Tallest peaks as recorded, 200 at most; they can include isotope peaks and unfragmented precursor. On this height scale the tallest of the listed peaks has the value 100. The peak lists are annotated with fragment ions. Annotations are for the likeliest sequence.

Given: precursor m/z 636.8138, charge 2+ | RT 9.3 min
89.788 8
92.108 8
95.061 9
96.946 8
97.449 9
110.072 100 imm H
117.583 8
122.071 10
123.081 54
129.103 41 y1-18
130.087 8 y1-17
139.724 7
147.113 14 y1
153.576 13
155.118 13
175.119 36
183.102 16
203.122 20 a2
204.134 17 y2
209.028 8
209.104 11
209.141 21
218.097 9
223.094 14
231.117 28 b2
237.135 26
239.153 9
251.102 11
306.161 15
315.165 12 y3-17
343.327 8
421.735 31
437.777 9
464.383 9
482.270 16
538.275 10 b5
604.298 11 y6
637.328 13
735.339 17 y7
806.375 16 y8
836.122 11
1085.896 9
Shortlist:
1. VMVHAMGTNQGK	almost certain, 99%
Elemental formula: C52H89N17O16S2
Monoisotopic mass: 1271.6115 Da
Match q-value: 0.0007
Protein: Uncharacterized protein (NITMOv2_2506, A0A0K2GDK2)
Order not fixed by the main ion series: V1-M2, V3-H4, G7-Q10

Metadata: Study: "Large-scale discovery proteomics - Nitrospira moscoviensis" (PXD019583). Sample origin: Nitrospira moscoviensis. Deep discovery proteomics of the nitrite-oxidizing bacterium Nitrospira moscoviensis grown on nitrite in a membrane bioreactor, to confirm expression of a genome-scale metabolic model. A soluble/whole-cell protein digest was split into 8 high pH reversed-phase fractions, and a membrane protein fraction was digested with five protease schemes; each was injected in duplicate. Experimental condition: strain: M-1; genome: NZ_CP011801.1; material: cells; medium: NOB mineral salts medium with nitrite; setting: membrane bioreactor, steady state; extract: membrane protein fraction (DDM solubilised). Enzymatic digestion was performed using trypsin. The experiment used Q Exactive as its mass spectrometer.